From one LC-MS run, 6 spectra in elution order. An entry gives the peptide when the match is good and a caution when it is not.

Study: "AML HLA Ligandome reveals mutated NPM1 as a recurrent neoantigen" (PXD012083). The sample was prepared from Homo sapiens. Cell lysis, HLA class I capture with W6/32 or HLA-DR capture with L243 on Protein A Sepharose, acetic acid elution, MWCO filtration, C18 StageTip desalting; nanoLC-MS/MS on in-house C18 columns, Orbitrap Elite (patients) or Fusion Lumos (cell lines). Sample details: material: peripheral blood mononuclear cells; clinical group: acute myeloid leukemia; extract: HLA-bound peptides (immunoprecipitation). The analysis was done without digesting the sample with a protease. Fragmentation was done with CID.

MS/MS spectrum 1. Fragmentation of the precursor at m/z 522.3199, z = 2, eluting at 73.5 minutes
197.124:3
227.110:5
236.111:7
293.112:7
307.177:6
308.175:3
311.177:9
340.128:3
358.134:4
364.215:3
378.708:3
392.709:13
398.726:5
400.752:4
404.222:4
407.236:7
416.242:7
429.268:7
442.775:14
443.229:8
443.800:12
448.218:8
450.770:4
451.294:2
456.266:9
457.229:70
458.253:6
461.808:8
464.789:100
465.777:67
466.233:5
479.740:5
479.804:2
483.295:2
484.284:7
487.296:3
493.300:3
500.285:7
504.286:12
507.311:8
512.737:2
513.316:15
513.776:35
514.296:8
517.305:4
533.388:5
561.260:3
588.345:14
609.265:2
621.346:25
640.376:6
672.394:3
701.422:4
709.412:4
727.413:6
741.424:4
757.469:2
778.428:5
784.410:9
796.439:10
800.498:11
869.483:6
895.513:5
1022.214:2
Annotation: y4 at 517.305, y5 +A at 588.345, y6 +I at 701.422, y7 +V at 800.498, y7^2 at 400.752, b7 at 741.424, y4-17 at 500.285, b2-17 at 227.110, prec-18^2 at 513.316
Possible peptides:
1) SRVIAVDKR: possible

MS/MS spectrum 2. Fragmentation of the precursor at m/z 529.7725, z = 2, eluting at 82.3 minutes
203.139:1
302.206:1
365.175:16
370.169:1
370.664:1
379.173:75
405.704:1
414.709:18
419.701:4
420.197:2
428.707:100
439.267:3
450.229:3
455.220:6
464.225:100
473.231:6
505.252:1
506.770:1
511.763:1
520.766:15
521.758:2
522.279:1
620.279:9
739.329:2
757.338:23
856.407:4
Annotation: y2 +AL at 203.139, y3 +V at 302.206, y4 +H at 439.267, b4 at 505.252, b5 +D at 620.279, b6 +H at 757.338, b6^2 at 379.173, b7 +V at 856.407, b7^2 at 428.707, b8^2 +A at 464.225, b6-18 at 739.329, b6-18^2 at 370.169, b7-18^2 at 419.701, b7-17^2 at 420.197, b8-18^2 at 455.220, prec-18^2 at 520.766
Possible peptides:
1) NRFSDHVAL: confident
Error: -0.0 ppm | Backbone bonds with an ion: 5 of 8 | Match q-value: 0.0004 | From protein: ATP-dependent RNA helicase A (DHX9, Q08211) | Protein positions: 910-918 | Residues whose order the peaks leave open: N1-S4

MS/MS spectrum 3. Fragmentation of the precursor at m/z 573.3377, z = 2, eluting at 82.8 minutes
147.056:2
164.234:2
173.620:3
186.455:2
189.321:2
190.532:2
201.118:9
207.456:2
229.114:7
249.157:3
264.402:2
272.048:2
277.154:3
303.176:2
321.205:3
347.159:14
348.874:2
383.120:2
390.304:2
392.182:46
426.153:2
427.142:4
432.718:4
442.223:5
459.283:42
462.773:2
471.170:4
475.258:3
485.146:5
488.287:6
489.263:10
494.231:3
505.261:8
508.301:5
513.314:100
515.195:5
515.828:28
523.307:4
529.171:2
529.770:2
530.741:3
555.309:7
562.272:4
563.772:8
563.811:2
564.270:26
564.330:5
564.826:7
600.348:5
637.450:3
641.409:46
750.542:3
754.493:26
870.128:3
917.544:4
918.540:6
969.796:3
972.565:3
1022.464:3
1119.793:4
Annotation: y2 +QR at 303.176, y4 +PI at 513.314, y5 +K at 641.409, y5^2 at 321.205, y6 +L at 754.493, y7 +Y at 917.544, y7^2 at 459.283, y8^2 +L at 515.828, b2 +DL at 229.114, b3 +Y at 392.182, b4 +L at 505.261, prec-18^2 at 564.330, prec-17^2 at 564.826, int(LY-28) at 249.157, int(LY) at 277.154
Possible peptides:
1) DLYLKPIQR: confident
Error: +0.4 ppm | Backbone bonds with an ion: 6 of 8 | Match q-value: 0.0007 | From protein: Elongation factor 2 (EEF2, P13639) | Protein positions: 441-449 | Residues whose order the peaks leave open: P6-I7, Q8-R9

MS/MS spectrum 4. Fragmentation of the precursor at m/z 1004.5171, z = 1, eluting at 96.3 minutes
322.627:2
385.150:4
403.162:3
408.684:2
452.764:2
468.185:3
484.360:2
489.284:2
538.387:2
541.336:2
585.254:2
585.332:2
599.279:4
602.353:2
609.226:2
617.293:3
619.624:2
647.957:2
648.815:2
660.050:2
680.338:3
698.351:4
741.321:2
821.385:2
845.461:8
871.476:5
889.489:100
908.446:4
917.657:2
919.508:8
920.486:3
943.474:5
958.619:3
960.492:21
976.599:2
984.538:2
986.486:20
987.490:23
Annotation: y7 at 889.489, b3 +DTW at 403.162, b5 +LT at 617.293, y5-17 at 585.332, y7-18 at 871.476, b5-18 at 599.279, b6-18 at 698.351, prec-17 at 987.490
Possible peptides:
1) DTWLTVNR: probable
Error: +1.1 ppm | Backbone bonds with an ion: 3 of 7 | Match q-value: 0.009 | From protein: Islet cell autoantigen 1 (ICA1, Q05084) | Protein positions: 151-158 | Residues whose order the peaks leave open: T2-W3, L4-T5, V6-R8

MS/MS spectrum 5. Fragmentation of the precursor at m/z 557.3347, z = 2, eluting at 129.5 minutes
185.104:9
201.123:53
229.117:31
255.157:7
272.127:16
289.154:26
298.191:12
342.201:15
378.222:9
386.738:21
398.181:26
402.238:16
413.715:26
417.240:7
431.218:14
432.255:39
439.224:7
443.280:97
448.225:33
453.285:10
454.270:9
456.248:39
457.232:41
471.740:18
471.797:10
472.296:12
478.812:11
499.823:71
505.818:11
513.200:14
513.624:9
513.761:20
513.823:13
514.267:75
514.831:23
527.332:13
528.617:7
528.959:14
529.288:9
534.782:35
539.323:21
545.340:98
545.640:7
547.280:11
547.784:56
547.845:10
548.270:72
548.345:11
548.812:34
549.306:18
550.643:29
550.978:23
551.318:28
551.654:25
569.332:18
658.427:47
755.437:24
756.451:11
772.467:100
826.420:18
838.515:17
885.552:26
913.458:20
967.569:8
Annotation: y3 +REK at 432.255, y4 +I at 545.340, y5 +I at 658.427, y6 +N at 772.467, y6^2 at 386.738, y7 +L at 885.552, y7^2 at 443.280, y8^2 +L at 499.823, b2 +DL at 229.117, b3 +L at 342.201, b4 +N at 456.248, b5 +I at 569.332, b7 +IR at 838.515, b8 +E at 967.569, y4-18 at 527.332, y6-17 at 755.437, y6-17^2 at 378.222, b4-17 at 439.224, b5-18 at 551.318, a2 at 201.123
Possible peptides:
1) DLLNIIREK: confident
Error: -0.5 ppm | Backbone bonds with an ion: 8 of 8 | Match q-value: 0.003 | From protein: Telomeric repeat-binding factor 2 (TERF2, Q15554) | Protein positions: 236-244 | Residues whose order the peaks leave open: none

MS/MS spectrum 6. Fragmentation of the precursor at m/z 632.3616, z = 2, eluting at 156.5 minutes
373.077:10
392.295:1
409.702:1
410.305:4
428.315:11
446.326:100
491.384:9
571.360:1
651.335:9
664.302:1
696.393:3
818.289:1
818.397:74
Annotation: nothing assigned
Possible peptides: no confident match